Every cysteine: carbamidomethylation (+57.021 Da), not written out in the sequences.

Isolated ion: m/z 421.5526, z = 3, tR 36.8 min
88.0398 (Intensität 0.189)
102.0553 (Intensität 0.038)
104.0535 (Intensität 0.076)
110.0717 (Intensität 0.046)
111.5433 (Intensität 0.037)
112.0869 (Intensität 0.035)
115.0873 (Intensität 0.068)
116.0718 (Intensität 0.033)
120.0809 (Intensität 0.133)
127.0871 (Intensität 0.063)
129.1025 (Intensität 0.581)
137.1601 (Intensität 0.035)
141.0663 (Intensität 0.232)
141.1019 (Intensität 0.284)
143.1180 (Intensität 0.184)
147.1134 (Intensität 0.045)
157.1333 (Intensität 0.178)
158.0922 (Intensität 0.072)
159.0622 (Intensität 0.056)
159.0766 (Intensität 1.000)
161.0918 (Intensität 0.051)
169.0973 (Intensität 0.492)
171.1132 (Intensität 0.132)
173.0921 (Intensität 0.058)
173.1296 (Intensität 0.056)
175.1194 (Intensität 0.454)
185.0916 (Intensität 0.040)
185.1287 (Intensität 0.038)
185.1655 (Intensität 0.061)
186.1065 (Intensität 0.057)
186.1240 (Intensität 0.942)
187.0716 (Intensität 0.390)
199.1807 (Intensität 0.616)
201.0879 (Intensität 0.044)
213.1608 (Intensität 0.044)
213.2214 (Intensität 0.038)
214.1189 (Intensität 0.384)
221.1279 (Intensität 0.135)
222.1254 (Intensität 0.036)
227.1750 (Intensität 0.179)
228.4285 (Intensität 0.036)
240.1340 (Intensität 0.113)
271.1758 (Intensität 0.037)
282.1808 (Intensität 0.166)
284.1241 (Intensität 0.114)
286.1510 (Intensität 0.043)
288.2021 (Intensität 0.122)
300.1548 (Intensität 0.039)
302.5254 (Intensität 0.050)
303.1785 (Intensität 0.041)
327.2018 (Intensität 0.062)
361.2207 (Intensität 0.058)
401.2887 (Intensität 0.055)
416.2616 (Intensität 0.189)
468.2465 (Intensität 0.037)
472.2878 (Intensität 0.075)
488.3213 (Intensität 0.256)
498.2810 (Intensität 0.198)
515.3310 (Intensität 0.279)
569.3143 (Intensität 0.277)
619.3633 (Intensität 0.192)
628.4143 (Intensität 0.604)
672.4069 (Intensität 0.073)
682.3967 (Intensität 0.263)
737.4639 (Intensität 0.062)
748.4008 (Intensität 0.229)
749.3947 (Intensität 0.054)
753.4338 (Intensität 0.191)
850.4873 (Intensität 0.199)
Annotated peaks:
mz,ion
88.0398,a1
102.0553,immonium E
104.0535,immonium M
112.0869,immonium R-NH3
158.0922,y1-NH3
159.0766,a2
175.1194,y1
187.0716,b2
271.1758,y2-NH3
288.2021,y2
401.2887,y3
488.3213,y4
619.3633,y5
748.4008,y6
Candidate sequences:
1. DAAEKEMSLIR: confident, 99%
Modified residues: none; Molecular formula: C52H91N15O19S; Error: +1.8 ppm; Intensity explained: 27%; Bond coverage: 7 of 10; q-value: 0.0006; Measured neutral mass: 1261.636 Da
Apparently also in the isolation window: LLADPALAHVSR, charge 3, m/z 421.58; its peaks: b2 227.1750, y3 361.2207, y4 498.2810, y5 569.3143, y6 682.3967, y7 753.4338, y8 850.4873

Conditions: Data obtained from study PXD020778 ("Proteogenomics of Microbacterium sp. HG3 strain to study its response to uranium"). The sample comes from Microbacterium sp. Sample details: strain: HG3. Digestion protease: trypsin. Recorded on Q Exactive HF.